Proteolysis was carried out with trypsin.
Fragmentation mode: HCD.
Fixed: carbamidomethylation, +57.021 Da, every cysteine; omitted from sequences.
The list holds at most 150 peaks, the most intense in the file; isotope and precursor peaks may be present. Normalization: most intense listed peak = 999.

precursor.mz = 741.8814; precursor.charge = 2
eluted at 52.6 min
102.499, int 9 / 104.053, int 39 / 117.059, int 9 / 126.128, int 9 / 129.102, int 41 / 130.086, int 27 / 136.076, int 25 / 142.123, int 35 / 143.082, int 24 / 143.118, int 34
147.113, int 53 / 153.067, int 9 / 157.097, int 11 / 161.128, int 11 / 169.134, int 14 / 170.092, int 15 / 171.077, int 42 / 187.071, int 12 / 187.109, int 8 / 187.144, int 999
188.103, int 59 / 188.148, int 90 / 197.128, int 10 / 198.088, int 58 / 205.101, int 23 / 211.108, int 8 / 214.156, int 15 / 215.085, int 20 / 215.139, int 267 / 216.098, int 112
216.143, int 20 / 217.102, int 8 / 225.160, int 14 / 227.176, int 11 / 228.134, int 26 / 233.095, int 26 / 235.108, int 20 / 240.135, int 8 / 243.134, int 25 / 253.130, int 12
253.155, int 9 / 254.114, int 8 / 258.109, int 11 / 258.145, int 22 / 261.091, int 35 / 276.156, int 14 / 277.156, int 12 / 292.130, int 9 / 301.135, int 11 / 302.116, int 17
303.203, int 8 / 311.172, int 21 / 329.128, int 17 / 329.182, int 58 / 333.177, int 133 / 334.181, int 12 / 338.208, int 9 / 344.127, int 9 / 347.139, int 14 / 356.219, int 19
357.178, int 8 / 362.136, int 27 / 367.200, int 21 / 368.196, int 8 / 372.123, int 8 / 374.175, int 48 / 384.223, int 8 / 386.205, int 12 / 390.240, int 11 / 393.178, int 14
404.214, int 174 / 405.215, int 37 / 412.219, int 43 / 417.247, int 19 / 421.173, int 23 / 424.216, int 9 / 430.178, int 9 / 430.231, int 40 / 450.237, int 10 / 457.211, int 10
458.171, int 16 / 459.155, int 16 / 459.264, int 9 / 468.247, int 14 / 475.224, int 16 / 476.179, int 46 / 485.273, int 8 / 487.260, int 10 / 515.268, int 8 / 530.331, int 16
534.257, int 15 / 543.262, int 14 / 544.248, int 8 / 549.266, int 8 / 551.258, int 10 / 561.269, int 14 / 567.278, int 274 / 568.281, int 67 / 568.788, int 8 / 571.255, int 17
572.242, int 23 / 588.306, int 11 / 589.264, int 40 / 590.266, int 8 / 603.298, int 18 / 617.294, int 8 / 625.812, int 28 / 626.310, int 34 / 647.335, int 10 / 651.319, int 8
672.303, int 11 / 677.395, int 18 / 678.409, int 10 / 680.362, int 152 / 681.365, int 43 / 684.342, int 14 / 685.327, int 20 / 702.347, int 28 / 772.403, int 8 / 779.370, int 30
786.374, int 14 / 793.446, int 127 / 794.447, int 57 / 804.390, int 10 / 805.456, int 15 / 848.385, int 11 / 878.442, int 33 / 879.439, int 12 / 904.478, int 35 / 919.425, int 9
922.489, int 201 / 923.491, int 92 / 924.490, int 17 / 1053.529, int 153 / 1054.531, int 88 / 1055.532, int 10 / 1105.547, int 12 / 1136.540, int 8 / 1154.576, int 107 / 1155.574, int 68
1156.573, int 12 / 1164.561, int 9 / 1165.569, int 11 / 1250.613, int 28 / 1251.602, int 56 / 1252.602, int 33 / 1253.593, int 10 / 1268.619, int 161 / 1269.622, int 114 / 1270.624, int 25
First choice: TLNTMELIYAGEK
Reliability: confident
PTMs: none
Chemical formula: C65H107N15O22S
Calculated monoisotopic mass: 1481.7436 Da
Backbone bonds with an ion: 11 of 12
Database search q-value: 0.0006
Measured neutral mass: 1481.748 Da
Order taken from the database: T1-L2
Labelled peaks:
147.113 → y1
276.156 → y2
333.177 → y3
404.214 → y4
567.278 → y5
680.362 → y6
793.446 → y7
922.489 → y8
1053.529 → y9
1154.576 → y10
1268.619 → y11
215.139 → b2
329.182 → b3
430.231 → b4
561.269 → b5
129.102 → y1-H2O
130.086 → y1-NH3
258.145 → y2-H2O
386.205 → y4-H2O
549.266 → y5-H2O
904.478 → y8-H2O
1250.613 → y11-H2O
1251.602 → y11-NH3
625.812 → y11-H2O²⁺
197.128 → b2-H2O
311.172 → b3-H2O
412.219 → b4-H2O
543.262 → b5-H2O
544.248 → b5-NH3
672.303 → b6-H2O
786.374 → b7-NH3
187.144 → a2
187.071 → internal GE
188.103 → internal NT-CO
198.088 → internal NT-H2O
205.101 → internal TM-CO
215.085 → internal TM-H2O
216.098 → internal NT
227.176 → internal LI
228.134 → internal LN
233.095 → internal TM
235.108 → internal YA
243.134 → internal EL
258.109 → internal AGE
261.091 → internal ME
277.156 → internal IY
292.130 → internal YAG
329.128 → internal NTM-H2O
338.208 → internal ELI-H2O
344.127 → internal TME-H2O
347.139 → internal NTM
356.219 → internal ELI
362.136 → internal TME
374.175 → internal MEL
390.240 → internal LIY
405.215 → internal IYAG
421.173 → internal YAGE
475.224 → internal TMEL
476.179 → internal NTME
487.260 → internal MELI
104.053 → imm. M
136.076 → imm. Y
188.148 → a2 isotope
216.143 → b2 isotope
217.102 → internal NT isotope
334.181 → y3 isotope
568.281 → y5 isotope
626.310 → y11-H2O²⁺ isotope
681.365 → y6 isotope
794.447 → y7 isotope
923.491 → y8 isotope
924.490 → y8 2nd isotope
1054.531 → y9 isotope
1055.532 → y9 2nd isotope
1155.574 → y10 isotope
1156.573 → y10 2nd isotope
1252.602 → y11-NH3 isotope
1269.622 → y11 isotope
1270.624 → y11 2nd isotope